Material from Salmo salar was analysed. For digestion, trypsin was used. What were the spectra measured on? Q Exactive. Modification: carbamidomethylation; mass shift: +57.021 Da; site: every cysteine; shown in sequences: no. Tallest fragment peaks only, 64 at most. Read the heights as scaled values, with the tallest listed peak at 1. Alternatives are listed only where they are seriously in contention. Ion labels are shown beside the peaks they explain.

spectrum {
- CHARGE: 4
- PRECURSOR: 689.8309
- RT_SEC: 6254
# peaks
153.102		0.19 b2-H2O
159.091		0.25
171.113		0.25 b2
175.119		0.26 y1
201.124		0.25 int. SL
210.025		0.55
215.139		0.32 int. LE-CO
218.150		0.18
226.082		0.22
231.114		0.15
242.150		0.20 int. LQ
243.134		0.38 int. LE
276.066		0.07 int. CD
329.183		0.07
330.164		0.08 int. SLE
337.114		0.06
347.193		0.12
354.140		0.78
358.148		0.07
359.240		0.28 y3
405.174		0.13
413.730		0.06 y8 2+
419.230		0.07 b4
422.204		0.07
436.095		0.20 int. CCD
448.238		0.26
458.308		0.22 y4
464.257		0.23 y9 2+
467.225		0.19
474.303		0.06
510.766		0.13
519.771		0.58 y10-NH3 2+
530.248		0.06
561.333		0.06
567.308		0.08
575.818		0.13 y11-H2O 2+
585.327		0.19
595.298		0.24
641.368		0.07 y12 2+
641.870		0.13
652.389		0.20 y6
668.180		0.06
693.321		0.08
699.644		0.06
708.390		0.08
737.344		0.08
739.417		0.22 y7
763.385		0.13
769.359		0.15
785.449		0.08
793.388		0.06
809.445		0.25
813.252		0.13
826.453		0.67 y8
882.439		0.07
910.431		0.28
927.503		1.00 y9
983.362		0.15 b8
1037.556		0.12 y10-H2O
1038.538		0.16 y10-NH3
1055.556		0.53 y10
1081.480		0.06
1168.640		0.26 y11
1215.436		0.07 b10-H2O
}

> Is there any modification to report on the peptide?
No reportable modification.

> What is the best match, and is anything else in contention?
AVFTECCDYSLELLQTSSGHVLAR
Estimated confidence: 0.99

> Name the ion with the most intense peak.
mz=927.503; ion=y9; description=the last 9 residues (TSSGHVLAR), charge 1+

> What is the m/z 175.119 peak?
Assignment for m/z 175.119: y1, i.e. the last residue (R), charge 1+.

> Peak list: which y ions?
y1, y3, y4, y6, y7, y8, y9, y10, y11 and y12.

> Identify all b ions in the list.
b2, b4 and b8.